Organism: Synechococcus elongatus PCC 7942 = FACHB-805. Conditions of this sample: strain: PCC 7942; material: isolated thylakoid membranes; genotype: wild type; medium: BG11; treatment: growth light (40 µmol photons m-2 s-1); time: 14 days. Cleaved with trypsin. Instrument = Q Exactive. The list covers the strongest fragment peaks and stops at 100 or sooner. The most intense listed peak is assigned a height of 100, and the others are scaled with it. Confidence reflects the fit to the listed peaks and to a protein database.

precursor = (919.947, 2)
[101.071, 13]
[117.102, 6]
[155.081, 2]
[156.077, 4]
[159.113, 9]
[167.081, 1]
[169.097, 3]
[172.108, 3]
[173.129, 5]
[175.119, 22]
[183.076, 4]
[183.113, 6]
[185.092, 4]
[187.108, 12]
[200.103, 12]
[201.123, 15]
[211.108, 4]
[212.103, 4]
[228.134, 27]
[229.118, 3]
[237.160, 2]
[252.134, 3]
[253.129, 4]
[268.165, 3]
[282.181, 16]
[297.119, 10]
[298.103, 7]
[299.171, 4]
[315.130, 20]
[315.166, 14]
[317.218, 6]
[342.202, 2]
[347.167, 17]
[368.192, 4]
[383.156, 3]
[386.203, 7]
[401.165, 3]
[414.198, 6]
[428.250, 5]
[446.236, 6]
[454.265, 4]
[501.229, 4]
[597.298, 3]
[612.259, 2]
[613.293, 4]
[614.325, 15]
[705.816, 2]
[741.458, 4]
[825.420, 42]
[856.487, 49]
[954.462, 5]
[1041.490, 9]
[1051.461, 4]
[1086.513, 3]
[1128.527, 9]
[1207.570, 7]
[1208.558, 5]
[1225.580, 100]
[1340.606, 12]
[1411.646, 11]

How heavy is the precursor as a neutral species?
Subtract 1.00728 from the m/z and multiply the result by 2: 1837.879 Da.

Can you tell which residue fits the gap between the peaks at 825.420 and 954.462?
The distance between the peaks is 129.042, which fits the residue mass of glutamate (E), 129.043.

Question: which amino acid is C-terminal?
The residue is arginine (R).

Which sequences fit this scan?
- ISVQADPSSEPNPAVGDR, 0.99

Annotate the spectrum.
* 101.07 = immonium Q
* 159.11 = internal-SV-CO
* 167.08 = internal-PS-H2O
* 169.10 = internal-PA
* 172.11 = internal-QA-CO
* 173.13 = a2
* 175.12 = y1
* 183.11 = b2-H2O
* 185.09 = internal-PS
* 187.11 = internal-SV
* 200.10 = internal-QA
* 201.12 = b2
* 212.10 = internal-PN
* 228.13 = internal-VQ
* 268.17 = internal-PAV
* 282.18 = b3-H2O
* 299.17 = internal-VQA
* 315.13 = internal-QAD
* 315.17 = internal-SVQ
* 347.17 = y3
* 386.20 = internal-SVQA
* 401.17 = internal-PSSE
* 414.20 = internal-VQAD
* 428.25 = b4
* 446.24 = y4
* 612.26 = internal-PSSEPN
* 613.29 = y12^2+
* 825.42 = y8
* 954.46 = y9
* 1041.49 = y10
* 1128.53 = y11
* 1225.58 = b12
* 1340.61 = y13
* 1411.65 = y14

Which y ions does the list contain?
y1, y3, y4, y8, y9, y10, y11, y12, y13 and y14.

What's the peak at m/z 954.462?
The peak at m/z 954.462 is assigned to y9, which represents the last 9 residues (EPNPAVGDR), charge 1+.

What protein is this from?
Transcriptional regulator, XRE family (Synpcc7942_1056, Q31PD3), residues 243 to 260.